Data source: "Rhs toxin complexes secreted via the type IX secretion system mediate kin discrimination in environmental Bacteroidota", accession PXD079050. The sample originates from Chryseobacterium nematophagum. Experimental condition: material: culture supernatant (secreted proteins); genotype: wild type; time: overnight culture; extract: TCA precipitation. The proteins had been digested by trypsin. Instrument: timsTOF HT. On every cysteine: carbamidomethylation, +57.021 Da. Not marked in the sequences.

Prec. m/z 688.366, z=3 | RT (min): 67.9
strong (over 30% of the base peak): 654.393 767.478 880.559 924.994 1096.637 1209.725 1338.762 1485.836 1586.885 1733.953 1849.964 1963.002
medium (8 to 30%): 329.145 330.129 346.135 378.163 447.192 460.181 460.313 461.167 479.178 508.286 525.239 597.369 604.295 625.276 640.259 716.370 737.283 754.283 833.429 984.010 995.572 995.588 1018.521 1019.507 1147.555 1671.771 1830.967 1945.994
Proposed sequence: VN[Deamidated]DFTFEITDLLGHSLIK
ID confidence: more likely than not
Other possibilities: VNDFTFEITDLLGHSLIK isolated at M+1 - less likely
A deamidated peptide is hard to tell from a heavier isotope of the unmodified one.
Measured neutral mass: 2062.076 Da
Annotated peaks for the leading candidate:
m/z 330.129: b3
m/z 460.313: y4
m/z 479.178: internal N[Deamidated]DFT
m/z 525.239: internal FTFE
m/z 597.369: y5
m/z 654.393: y6
m/z 767.478: y7
m/z 880.559: y8
m/z 924.994: y16 2+
m/z 995.588: y9
m/z 1096.637: y10
m/z 1209.725: y11
m/z 1338.762: y12
m/z 1485.836: y13
m/z 1586.885: y14
m/z 1733.953: y15
m/z 1830.967: y16-H2O
m/z 1945.994: y17-H2O